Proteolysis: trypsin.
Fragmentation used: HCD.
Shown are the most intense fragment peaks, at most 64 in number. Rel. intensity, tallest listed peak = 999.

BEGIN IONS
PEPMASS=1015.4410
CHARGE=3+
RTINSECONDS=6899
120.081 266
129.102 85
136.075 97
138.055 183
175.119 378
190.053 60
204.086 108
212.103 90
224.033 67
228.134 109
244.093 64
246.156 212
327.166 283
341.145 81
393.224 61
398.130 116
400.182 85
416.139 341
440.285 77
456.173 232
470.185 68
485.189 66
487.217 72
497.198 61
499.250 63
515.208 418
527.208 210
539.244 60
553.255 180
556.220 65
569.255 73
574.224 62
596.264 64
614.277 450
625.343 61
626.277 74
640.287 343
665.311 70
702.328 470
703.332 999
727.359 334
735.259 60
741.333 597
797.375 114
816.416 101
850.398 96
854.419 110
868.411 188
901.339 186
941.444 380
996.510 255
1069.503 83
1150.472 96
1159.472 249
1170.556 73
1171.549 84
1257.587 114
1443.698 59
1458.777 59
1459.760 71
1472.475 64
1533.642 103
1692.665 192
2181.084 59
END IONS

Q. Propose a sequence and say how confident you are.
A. DGDGAVVLPNEDAVC[+57.0215]DC[+57.0215]STQSLTSC[+57.0215]FAR [confident]

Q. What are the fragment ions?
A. y6 at 741.333, b7 at 614.277, b6 at 515.208, y8 at 941.444, y1 at 175.119, y5 at 640.287, b5 at 416.139, b8 at 727.359, immonium F at 120.081, y20++ at 1159.472, PNED internal at 456.173, y2 at 246.156, PNEDA internal at 527.208, y14 at 1692.665, y4 at 553.255, b5-H2O at 398.130, y11 at 1257.587, y7 at 854.419, GAV internal at 228.134, y20-H2O++ at 1150.472, PN internal at 212.103, y10 13C at 1171.549, y9 at 1069.503, PNE internal at 341.145, PNEDAV internal at 626.277, y10 at 1170.556, a6 at 487.217, NE internal at 244.093, b7-H2O at 596.264, b6-H2O at 497.198, y3 at 393.224

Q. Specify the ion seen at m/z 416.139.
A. m/z 416.139, ion b5, the first 5 residues (DGDGA), charge 1+.

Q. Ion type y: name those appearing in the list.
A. y1, y2, y3, y4, y5, y6, y7, y8, y9, y10, y11, y14 and y20.

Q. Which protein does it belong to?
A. Microtubule cross-linking factor 2 (MTCL2, O94964), residues 1601 to 1628.